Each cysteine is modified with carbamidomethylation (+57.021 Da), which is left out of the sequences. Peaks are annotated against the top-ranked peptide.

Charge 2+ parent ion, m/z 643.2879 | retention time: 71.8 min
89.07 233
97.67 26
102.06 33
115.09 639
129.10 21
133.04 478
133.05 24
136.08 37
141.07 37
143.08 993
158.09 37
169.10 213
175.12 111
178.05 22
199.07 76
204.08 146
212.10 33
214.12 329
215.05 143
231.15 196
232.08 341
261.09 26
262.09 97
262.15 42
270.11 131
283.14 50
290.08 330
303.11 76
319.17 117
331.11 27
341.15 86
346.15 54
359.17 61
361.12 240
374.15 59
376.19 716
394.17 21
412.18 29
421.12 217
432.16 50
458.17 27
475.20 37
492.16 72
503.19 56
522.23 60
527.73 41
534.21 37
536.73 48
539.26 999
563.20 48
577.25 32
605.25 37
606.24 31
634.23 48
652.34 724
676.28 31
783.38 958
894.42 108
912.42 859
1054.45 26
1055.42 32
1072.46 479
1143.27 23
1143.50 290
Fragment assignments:
102.06: immonium E
115.09: a2
133.04: immonium C(cam)
136.08: immonium Y
143.08: b2
158.09: y1-NH3
175.12: y1
204.08: int AC-CO
214.12: b3
232.08: int AC
261.09: int EM
262.09: int CE-CO
262.15: y2
290.08: int CE
303.11: int AAC
319.17: y3
346.15: a4
359.17: y4-NH3
361.12: int ACE
374.15: b4
376.19: y4
421.12: int CEM
432.16: int AACE
475.20: a5
492.16: int ACEM
503.19: b5
522.23: y5-NH3
527.73: y9-H2O++
534.21: int CEML
536.73: y9++
539.26: y5
606.24: a6
634.23: b6
652.34: y6
783.38: y7
894.42: y8-H2O
912.42: y8
1054.45: y9-H2O
1055.42: y9-NH3
1072.46: y9
1143.50: y10
Suggested sequence: AAACEMLYGGSR
How sure: very high, 99%
Error: +1.7 ppm | Intensity explained: 87% | Cleavages seen: 10 of 11 | Protein: Uncharacterized protein (LtaPh_1911500, A0A640KEZ5) | Protein positions: 40-51 | Taxon: Leishmania tarentolae

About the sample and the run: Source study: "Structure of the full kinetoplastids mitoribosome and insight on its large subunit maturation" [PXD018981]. Species listed for the study: Leishmania tarentolae and Trypanosoma cruzi cruzi. The protease used was trypsin. Mass spectrometer: Q Exactive.